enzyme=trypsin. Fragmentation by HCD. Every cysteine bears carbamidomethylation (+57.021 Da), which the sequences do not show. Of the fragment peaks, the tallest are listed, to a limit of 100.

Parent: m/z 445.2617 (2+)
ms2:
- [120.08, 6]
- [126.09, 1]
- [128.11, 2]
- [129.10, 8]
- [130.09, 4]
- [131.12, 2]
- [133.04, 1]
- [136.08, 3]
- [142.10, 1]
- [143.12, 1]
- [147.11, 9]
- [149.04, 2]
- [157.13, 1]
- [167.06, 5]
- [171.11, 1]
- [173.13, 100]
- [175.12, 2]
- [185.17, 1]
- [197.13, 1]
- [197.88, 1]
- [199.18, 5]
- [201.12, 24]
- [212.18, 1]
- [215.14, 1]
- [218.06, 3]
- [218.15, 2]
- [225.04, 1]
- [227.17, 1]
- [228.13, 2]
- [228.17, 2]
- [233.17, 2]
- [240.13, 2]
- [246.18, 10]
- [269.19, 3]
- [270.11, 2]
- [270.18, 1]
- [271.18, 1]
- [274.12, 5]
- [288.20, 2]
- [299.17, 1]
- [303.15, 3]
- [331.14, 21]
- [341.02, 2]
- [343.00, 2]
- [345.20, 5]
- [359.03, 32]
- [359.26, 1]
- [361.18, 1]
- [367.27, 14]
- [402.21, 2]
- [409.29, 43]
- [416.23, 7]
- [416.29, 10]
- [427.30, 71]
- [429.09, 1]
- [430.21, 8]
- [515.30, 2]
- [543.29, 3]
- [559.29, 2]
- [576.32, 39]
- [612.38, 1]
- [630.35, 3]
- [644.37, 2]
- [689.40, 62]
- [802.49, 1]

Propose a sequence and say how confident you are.
SLICGIVK (confident)

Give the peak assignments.
173.13 → a2
689.40 → y6
576.32 → y5
201.12 → b2
331.14 → int ICG
246.18 → y2
416.29 → y4
147.11 → y1
430.21 → int CGIV
129.10 → y1-H2O
345.20 → y6(2+)
199.18 → int LI-CO
274.12 → int IC
130.09 → y1-NH3
218.06 → int CG
559.29 → y5-NH3
228.17 → y2-H2O
227.17 → int LI
802.49 → y7
359.26 → y3
143.12 → int GI-CO
133.04 → imm C(cam)
270.18 → int GIV
171.11 → int GI

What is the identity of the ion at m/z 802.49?
m/z 802.49 represents y7, namely the last 7 residues (LICGIVK), charge 1+.

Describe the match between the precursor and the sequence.
A theoretical m/z of 445.2624 puts the error at -1.6 ppm.

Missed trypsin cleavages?
No, none.